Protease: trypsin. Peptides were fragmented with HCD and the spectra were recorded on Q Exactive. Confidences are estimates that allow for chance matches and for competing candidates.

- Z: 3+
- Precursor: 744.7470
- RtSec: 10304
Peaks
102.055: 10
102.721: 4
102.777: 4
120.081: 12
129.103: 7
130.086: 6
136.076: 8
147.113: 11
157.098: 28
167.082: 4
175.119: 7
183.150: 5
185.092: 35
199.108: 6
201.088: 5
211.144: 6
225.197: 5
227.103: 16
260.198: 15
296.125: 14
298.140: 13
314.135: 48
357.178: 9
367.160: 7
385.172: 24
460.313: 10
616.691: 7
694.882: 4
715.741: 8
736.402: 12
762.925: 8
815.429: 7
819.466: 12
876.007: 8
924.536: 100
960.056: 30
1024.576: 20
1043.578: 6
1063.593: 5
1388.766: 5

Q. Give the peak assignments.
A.
- 147.113: y1 +K
- 260.198: y2 +L
- 460.313: y4 +TV
- 1043.578: y10
- 762.925: y14++
- 819.466: y15++ +I
- 876.007: y16++ +L
- 924.536: y17++ +P
- 960.056: y18++ +A
- 1024.576: y19++ +E
- 715.741: y20+++ +P
- 185.092: b2 +SP
- 314.135: b3 +E
- 385.172: b4 +A
- 129.103: y1-H2O
- 130.086: y1-NH3
- 167.082: b2-H2O
- 296.125: b3-H2O
- 367.160: b4-H2O
- 157.098: a2
- 357.178: a4
- 183.150: internal PL-CO
- 199.108: internal PE-CO
- 201.088: internal EA
- 211.144: internal PL
- 227.103: internal PE
- 298.140: internal PEA
- 102.055: immonium E

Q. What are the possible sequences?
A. SPEAPLIIRPDSGNPLDTVLK
Est. probability: 99%
Also possible: nothing close